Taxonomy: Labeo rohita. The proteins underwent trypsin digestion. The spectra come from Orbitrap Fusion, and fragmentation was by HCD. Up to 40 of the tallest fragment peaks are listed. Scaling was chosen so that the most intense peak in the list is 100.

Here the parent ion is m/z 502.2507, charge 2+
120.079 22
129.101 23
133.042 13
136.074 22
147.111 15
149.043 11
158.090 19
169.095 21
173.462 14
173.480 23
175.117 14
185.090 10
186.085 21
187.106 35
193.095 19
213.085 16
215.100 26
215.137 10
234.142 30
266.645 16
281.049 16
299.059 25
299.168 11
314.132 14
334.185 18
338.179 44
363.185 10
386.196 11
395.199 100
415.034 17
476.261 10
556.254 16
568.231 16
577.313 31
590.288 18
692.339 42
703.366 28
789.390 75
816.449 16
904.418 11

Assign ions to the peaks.
y1-18 129.101; y1 147.111; int(DP-28) 185.090; a2 187.106; int(DP) 213.085; b2 215.100; int(TL) 215.137; y2 234.142; int(PDT) 314.132; y3 363.185; y7-18^2 386.196; y7^2 395.199; int(PDTLE) 556.254; y5 577.313; y6 692.339; y7 789.390; y8 904.418

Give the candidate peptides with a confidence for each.
  VDPDTLESK: 99%

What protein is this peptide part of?
Carotenoid-cleaving dioxygenase, mitochondrial (H4Q32_002964, A0ABQ8MPE0), residues 347 to 355; it is shared, with other genes numbering 1.

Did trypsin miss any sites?
It has none.